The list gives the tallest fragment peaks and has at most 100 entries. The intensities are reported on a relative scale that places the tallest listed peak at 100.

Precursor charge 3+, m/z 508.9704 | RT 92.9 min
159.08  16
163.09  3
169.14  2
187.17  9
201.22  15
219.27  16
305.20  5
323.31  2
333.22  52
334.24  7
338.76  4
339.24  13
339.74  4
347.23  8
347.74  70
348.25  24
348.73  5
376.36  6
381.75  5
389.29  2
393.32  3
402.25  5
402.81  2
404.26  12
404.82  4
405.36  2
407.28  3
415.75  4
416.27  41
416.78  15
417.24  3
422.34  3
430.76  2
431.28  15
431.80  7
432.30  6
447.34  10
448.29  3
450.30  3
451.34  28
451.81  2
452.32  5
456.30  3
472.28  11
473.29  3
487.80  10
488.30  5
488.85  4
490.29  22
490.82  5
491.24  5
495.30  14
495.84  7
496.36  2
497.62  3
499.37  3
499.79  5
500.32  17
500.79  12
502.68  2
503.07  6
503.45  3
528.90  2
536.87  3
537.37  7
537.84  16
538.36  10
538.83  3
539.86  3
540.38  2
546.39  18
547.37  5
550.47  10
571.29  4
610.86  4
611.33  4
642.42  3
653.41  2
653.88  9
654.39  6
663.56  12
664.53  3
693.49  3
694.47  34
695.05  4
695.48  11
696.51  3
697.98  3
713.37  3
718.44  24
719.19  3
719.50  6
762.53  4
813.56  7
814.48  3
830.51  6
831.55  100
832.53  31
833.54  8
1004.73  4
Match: (+304.21)-AAVN(+0.98)GLWGK(+304.21) (high, 95%)
PTMs: an iTRAQ 8-plex tag on the N-terminus, deamidation on N4 and an iTRAQ 8-plex tag on K9
Precursor error: -1.8 ppm
Matched intensity: 49%
Backbone bonds with an ion: 6 of 8
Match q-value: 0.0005
Neutral mass: 1523.889 Da
Labelled peaks:
b6: 831.55
y3++: 347.74
b6++: 416.27
y3: 694.47
b6 iso1: 832.53
y1: 451.34
a1: 348.25
b5: 718.44
y6++ or y2-H2O: 490.29
b3: 546.39
b7-H2O++: 500.32
Imm-W: 159.08
b8++: 537.84
y4++: 404.26
b2: 447.34
b1: 376.36
b3 iso1: 547.37
b2 iso1: 448.29

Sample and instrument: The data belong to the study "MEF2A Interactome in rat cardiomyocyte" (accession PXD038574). The analysed material came from Rattus norvegicus. Conditions of this sample: strain: Sprague Dawley; material: primary neonatal cardiomyocytes; treatment: anti-Flag immunoprecipitation; medium: DMEM/F12 with 10% fetal bovine serum; mixed conditions: 3 Flag-MEF2A transfected and 3 non-transfected control IPs. Protease for the digest: trypsin. Run on Orbitrap Fusion, fragmented with CID. MS2 resolution: low (0.5 m/z tolerance).